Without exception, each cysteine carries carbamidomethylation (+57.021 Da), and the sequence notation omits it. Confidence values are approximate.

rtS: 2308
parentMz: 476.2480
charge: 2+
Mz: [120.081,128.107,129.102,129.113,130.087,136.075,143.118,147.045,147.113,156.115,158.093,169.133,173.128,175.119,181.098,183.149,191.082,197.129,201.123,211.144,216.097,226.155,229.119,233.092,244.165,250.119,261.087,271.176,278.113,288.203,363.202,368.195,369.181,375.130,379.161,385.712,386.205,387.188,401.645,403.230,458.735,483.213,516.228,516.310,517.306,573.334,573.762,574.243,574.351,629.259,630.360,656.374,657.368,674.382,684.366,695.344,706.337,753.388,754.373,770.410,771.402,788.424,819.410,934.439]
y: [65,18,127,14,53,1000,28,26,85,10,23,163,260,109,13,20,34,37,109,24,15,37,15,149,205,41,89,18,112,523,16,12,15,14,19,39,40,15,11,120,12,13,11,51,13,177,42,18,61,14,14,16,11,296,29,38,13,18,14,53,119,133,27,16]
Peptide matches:
- YNTGIDLR (secure, 99%)
Elemental formula: C41H66N12O14 | Calculated monoisotopic mass: 950.4821 Da | Precursor error: -0.7 ppm | Order taken from the database: none
Identified fragments: [(136.075, "immonium Y"), (288.203, "y2"), (674.382, "y6"), (573.334, "y5"), (788.424, "y7"), (403.230, "y3"), (771.402, "y7-NH3"), (278.113, "b2"), (175.119, "y1"), (201.123, "int(ID-CO)"), (261.087, "b2-NH3"), (770.410, "y7-H2O"), (516.310, "y4"), (250.119, "a2"), (386.205, "y3-NH3"), (385.712, "y7-H2O++"), (158.093, "y1-NH3"), (379.161, "b3"), (271.176, "y2-NH3"), (656.374, "y6-H2O"), (387.188, "int(TGID)"), (216.097, "int(NT)"), (229.119, "int(ID)"), (129.113, "immonium R")]

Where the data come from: Proteins were subjected to digestion with trypsin. MS/MS acquired on Q Exactive HF.